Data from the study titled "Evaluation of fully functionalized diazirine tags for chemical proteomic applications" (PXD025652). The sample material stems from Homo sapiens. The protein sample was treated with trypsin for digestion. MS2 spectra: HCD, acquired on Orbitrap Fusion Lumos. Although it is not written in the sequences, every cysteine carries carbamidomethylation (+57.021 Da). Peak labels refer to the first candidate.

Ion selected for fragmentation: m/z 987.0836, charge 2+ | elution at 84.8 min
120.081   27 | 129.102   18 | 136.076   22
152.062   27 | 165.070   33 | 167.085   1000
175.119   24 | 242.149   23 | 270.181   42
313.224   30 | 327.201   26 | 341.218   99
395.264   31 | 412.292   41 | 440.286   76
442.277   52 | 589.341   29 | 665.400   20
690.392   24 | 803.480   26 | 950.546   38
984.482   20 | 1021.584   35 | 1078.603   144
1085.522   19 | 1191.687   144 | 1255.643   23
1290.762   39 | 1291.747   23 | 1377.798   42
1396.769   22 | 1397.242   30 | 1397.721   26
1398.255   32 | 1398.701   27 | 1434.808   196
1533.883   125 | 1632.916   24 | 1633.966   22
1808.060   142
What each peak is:
120.081	immonium F
129.102	a2
175.119	y1
242.149	internal GLA
270.181	b3
313.224	a4
327.201	internal AVVG
341.218	b4
412.292	a5
440.286	b5
442.277	y4
589.341	y5
665.400	b8-H2O
690.392	y6
803.480	y7
950.546	y8
1021.584	y9
1078.603	y10
1191.687	y11
1290.762	y12
1377.798	y13
1434.808	y14
1533.883	y15
Interpretation: VGLAVVGSVLGAFLTFPGLR
Conf.: confident
Alternative assignments: -
PTMs: none; Chemical formula: C94H153N23O23; Monoisotopic mass: 1972.1510 Da; Share of listed intensity explained: 46%; Bonds covered: 15 of 19; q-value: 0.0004; Protein match: Transmembrane protein 161A (TMEM161A, Q9NX61); Organism: Homo sapiens; Precursor neutral mass: 1972.153 Da